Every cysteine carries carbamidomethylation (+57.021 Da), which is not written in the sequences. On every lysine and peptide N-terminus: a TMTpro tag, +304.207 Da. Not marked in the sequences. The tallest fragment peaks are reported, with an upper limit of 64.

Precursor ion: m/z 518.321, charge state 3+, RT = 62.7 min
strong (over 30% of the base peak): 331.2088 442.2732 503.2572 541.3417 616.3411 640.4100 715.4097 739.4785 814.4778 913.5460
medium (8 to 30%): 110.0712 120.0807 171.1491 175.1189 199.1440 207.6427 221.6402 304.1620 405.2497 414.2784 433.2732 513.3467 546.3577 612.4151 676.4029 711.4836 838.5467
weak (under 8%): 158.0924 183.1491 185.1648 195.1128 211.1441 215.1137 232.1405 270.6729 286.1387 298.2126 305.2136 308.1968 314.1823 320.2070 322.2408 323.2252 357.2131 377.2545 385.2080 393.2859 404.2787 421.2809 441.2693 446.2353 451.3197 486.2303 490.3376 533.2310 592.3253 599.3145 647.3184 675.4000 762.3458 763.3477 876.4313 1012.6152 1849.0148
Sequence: HVVVVVLGDVGR (confidence 0.99)
PTMs: only the fixed ones | Monoisotopic mass: 1551.9422 Da | Matched intensity: 80% | Source protein: Chitobiosyldiphosphodolichol beta-mannosyltransferase (Alg1, D4A5S6) | Position in protein: 34-45 | Organism: Rattus norvegicus
Labelled peaks:
175.1189,y1
232.1405,y2
331.2088,y3
446.2353,y4
503.2572,y5
616.3411,y6
715.4097,y7
814.4778,y8
913.5460,y9
1012.6152,y10
442.2732,b1
221.6402,b1^2
541.3417,b2
640.4100,b3
739.4785,b4
838.5467,b5
158.0924,y1-NH3
215.1137,y2-NH3
314.1823,y3-NH3
486.2303,y5-NH3
599.3145,y6-NH3
414.2784,a1
513.3467,a2
612.4151,a3
711.4836,a4
171.1491,int(VV-CO)
199.1440,int(VV)
286.1387,int(LGD)
298.2126,int(VVV)
385.2080,int(VLGD)
110.0712,immonium H
305.2136,whole tag

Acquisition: Sample organism: Rattus norvegicus. Conditions of this sample: material: hippocampus; time: aged (70 weeks old at start); tmt mix: ethanol gavage and water gavage rats; fraction: 13. The proteins had been digested by trypsin. Instrument used: Q Exactive HF.